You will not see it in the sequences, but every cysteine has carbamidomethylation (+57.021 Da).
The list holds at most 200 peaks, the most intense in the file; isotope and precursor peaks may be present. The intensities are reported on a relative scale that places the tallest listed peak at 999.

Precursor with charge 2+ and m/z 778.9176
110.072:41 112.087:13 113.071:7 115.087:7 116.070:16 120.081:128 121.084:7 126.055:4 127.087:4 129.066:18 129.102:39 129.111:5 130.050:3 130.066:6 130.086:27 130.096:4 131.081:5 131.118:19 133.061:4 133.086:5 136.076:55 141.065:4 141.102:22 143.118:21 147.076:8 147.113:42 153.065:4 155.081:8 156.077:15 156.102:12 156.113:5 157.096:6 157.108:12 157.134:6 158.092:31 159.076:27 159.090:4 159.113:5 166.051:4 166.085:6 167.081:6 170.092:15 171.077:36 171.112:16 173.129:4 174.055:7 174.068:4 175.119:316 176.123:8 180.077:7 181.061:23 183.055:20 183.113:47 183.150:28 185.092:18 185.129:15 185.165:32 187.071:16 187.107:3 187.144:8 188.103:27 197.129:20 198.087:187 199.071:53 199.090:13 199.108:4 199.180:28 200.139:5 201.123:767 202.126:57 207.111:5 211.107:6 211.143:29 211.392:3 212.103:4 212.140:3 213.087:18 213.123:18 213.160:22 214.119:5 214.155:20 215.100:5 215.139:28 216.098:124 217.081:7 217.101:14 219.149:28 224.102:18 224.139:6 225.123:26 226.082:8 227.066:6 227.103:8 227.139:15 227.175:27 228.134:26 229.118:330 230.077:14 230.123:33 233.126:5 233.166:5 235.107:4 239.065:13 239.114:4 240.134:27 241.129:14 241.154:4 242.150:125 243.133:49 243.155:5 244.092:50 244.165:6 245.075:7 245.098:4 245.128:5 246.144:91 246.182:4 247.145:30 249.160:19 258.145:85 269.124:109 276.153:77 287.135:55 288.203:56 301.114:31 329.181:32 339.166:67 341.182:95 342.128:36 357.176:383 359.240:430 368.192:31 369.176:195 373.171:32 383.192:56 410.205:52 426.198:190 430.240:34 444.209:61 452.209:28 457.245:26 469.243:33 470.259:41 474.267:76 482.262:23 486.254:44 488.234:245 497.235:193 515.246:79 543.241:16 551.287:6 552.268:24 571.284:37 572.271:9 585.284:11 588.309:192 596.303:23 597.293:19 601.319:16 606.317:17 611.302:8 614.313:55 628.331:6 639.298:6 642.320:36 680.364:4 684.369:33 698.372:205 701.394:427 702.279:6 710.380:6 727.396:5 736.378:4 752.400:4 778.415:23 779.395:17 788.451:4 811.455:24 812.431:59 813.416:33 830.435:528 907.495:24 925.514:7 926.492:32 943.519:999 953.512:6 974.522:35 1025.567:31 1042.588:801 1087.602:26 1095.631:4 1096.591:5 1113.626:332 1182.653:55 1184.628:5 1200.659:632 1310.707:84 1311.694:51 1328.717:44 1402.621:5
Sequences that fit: {"DLQSAVLELNDALR": "confident"}
Mods: none | Calculated mass: 1555.8206 Da | Mass error: +0.0 ppm | Cleavages seen: 12 of 13 | Observed mass: 1555.821 Da | Order taken from the database: D1-L2
Peak labels: 112.087 [immonium R-NH3], 131.081 [internal SA-CO], 141.065 [internal SA-H2O], 143.118 [internal AV-CO], 157.108 [y1-H2O], 157.134 [internal AL-CO], 158.092 [y1-NH3], 159.076 [internal SA], 171.112 [internal AV], 175.119 [y1], 176.123 [y1 13C], 185.129 [internal AL], 185.165 [internal VL-CO], 187.071 [internal DA], 188.103 [internal QS-CO], 198.087 [internal QS-H2O], 199.090 [internal QS-H2O 13C], 200.139 [internal LN-CO], 201.123 [a2], 202.126 [a2 13C], 211.107 [b2-H2O], 213.160 [internal VL], 214.155 [internal LQ-CO], 215.139 [internal LE-CO], 216.098 [internal QS], 217.101 [internal QS 13C], 225.123 [internal LE-H2O], 228.134 [internal LN], 229.118 [b2], 230.077 [internal ND], 230.123 [b2 13C], 240.134 [internal SAV-H2O], 242.150 [internal LQ], 243.133 [internal LE], 243.155 [internal LQ 13C], 258.145 [internal SAV], 269.124 [internal QSA-H2O], 287.135 [internal QSA], 288.203 [y2], 301.114 [internal NDA], 329.181 [a3], 339.166 [b3-H2O], 357.176 [b3], 359.240 [y3], 426.198 [b4-H2O], 444.209 [b4], 457.245 [y4-NH3], 470.259 [internal LELN], 474.267 [y4], 497.235 [b5-H2O], 515.246 [b5], 571.284 [y5-NH3], 588.309 [y5], 596.303 [b6-H2O], 597.293 [b6-NH3], 614.313 [b6], 684.369 [y6-NH3], 701.394 [y6], 727.396 [b7], 812.431 [y7-H2O], 813.416 [y7-NH3], 830.435 [y7], 925.514 [y8-H2O], 926.492 [y8-NH3], 943.519 [y8], 1025.567 [y9-NH3], 1042.588 [y9], 1096.591 [y10-NH3], 1113.626 [y10], 1182.653 [y11-H2O], 1200.659 [y11], 1310.707 [y12-H2O], 1311.694 [y12-NH3], 1328.717 [y12]

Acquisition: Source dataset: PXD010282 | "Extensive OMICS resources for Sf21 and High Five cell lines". Species in the dataset: Spodoptera frugiperda and Trichoplusia ni. Peptides were generated by digestion with trypsin. Where isotope peaks gave a fragment's charge, it was converted to its singly charged m/z.